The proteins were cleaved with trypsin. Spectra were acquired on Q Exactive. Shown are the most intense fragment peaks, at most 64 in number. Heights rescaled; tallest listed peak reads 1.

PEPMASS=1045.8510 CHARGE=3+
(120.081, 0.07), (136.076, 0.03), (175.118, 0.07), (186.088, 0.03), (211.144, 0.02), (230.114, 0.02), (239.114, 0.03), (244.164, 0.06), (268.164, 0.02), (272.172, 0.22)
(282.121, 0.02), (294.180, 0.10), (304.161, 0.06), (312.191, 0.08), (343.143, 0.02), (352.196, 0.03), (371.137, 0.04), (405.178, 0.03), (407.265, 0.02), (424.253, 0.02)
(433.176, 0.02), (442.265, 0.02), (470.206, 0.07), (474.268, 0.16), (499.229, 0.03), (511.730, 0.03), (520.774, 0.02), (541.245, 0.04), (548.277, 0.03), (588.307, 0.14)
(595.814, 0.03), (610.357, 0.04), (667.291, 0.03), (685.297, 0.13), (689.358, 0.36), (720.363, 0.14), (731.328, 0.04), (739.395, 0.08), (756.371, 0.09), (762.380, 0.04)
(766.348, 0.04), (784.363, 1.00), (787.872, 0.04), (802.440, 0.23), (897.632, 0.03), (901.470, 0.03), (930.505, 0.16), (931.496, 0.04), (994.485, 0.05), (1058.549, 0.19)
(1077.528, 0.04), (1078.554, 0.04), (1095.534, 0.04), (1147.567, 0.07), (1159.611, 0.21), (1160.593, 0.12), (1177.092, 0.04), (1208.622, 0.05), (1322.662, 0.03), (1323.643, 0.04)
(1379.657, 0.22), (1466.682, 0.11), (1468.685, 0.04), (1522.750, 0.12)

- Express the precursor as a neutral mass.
  From (m/z − 1.00728) × 3 we get 3134.531 Da.

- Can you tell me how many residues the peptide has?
  28 residues in total.

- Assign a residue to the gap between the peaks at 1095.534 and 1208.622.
  Gap of 113.088 observed, consistent with residue mass 113.084 for leucine or isoleucine (L/I).

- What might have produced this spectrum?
  THLM(+15.99)DAVPLTLGQEFSGYTQQLTNGLER
ID confidence: 99%

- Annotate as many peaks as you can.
  120.08 immonium F; 136.08 immonium Y; 175.12 y1; 186.09 internal GQ; 211.14 internal PL; 230.11 internal TQ; 239.11 b2; 268.16 internal AVP; 294.18 internal PLT-H2O; 304.16 y2; 312.19 internal PLT; 352.20 b3; 405.18 internal QEF; 433.18 internal M(+15.99)DAV; 474.27 y4; 499.23 b4; 520.77 y9-H2O++; 548.28 b10++; 588.31 y5; 595.81 b11-H2O++; 610.36 internal PLTLGQ; 667.29 b6-H2O; 685.30 b6; 689.36 y6; 720.36 b7-CH4SO; 756.37 a7; 766.35 b7-H2O; 784.36 b7; 802.44 y7; 930.51 y8; 994.49 b9; 1058.55 y9; 1077.53 b10-H2O; 1095.53 b10; 1159.61 y10; 1208.62 b11; 1322.66 y11; 1522.75 b14

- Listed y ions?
  y1, y2, y4, y5, y6, y7, y8, y9, y10 and y11.

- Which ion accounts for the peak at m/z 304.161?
  mz=304.161; ion=y2; description=the last 2 residues (ER), charge 1+

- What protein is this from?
  fumarate hydratase (Fum2, Q9W3X5), residues 228 to 255; it is shared, with other genes numbering 1.